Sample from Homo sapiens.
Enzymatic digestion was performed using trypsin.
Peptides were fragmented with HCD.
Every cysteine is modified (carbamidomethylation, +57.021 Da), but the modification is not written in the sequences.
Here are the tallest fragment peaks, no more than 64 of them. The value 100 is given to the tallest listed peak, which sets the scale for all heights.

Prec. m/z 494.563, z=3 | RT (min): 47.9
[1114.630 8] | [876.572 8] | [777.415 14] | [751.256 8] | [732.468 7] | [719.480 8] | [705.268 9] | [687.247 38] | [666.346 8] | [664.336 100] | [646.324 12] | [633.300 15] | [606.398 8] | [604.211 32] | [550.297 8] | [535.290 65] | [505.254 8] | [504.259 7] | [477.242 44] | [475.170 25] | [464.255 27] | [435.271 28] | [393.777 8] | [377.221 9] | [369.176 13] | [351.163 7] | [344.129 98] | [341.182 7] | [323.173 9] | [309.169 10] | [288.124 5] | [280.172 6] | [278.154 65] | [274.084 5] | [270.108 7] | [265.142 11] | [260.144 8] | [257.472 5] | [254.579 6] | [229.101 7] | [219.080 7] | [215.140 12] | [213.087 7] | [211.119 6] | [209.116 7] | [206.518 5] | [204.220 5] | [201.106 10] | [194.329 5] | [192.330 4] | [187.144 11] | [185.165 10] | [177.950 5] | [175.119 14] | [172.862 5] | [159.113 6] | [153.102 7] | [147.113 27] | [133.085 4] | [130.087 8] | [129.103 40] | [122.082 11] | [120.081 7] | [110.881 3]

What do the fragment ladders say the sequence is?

With m/z 494.563 and charge 3+, the precursor has a neutral mass of 1480.667 Da.

y ladder (C-terminus first), start = water + proton (19.018):
y1 147.113: +128.095 = K
y2 278.154: +131.041 = M
y3 377.221: +99.067 = V
y4 464.255: +87.034 = S
y5 535.290: +71.035 = A
y6 664.336: +129.046 = E
y7 777.415: +113.079 = L/I
What is left from the last y ion to MH+: 704.26 = a gap, left open

b series from the N-terminal end, starting value H+ (1.007):
b2 229.101: +228.094 = a gap, perhaps D + L/I, or E + V, or M + P, or N + N
b3 344.129: +115.028 = D
b4 475.170: +131.041 = M
b5 604.211: +129.041 = E

b 604.211 plus y 777.415 differs from the neutral mass plus two protons by 101.06 = T

Combined: [228.094 Da]DMETLEASVMK. These steps give only the mass of each gap. Any L could be I.

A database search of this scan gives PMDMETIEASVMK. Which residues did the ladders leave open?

PM accounts for the 228.094 gap (calc. 228.093).
Whole peptide: calculated 1480.661 Da, measured 1480.667.

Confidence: 99%
Fragment annotation: y6 = 664.336, b3 = 344.129, y2 = 278.154, y5 = 535.290, y1-H2O = 129.103, b6-H2O = 687.247, b5 = 604.211, y1 = 147.113, y4 = 464.255, b4 = 475.170, y7 = 777.415, y6-H2O = 646.324, internal-TI = 215.140, internal-TI-CO = 187.144, a2 = 201.106, y3 = 377.221, y1-NH3 = 130.087, y2-H2O = 260.144, y9²⁺ = 504.259, b2 = 229.101